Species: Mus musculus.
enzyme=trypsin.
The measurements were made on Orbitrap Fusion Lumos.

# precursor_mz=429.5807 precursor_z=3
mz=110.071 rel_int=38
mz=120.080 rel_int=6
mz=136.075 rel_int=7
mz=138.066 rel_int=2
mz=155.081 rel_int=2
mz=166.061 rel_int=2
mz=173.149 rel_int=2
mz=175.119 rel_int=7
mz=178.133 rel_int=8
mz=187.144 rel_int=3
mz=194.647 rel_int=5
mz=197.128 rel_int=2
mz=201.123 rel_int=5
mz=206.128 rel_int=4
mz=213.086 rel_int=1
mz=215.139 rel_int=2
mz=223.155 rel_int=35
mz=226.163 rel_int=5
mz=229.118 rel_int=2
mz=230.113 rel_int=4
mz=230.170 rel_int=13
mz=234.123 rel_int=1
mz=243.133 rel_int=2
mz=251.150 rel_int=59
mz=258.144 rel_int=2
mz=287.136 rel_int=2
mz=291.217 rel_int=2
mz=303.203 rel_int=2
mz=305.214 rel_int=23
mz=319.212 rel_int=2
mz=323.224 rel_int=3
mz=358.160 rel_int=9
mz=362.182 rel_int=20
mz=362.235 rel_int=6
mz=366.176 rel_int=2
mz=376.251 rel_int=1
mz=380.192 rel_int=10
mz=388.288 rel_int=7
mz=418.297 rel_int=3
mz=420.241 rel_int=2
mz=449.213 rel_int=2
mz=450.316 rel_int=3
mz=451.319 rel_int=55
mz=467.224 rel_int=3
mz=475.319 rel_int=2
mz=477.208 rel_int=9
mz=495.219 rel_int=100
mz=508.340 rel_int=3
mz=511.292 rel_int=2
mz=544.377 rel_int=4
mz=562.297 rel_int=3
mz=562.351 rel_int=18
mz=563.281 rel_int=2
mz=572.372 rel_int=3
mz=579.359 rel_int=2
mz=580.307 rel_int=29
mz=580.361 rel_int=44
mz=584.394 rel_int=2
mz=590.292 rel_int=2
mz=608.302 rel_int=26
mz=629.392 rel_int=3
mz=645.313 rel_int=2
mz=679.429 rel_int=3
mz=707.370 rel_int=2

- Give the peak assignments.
  Imm-H (110.07), int DI-CO (201.12), int LE-CO (215.14), a2 (223.16), y1++ (226.16), int DI (229.12), int LE (243.13), b2 (251.15), cleaved tag (305.21), int LED (358.16), b3-H2O (362.18), b3 (380.19), y1 (451.32), a4 (467.22), b4-H2O (477.21), b4 (495.22), y2-H2O (562.35), a5 (580.31), y2 (580.36), b5-H2O (590.29), b5 (608.30), y3 (679.43), b6 (707.37)

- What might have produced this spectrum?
  HLEDIVEK[TMTpro] (99%)

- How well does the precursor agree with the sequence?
  Theoretical m/z = 429.5807, thus error = 0.0 ppm.

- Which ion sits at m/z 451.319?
  m/z 451.319 is y1: the last residue (K), charge 1+.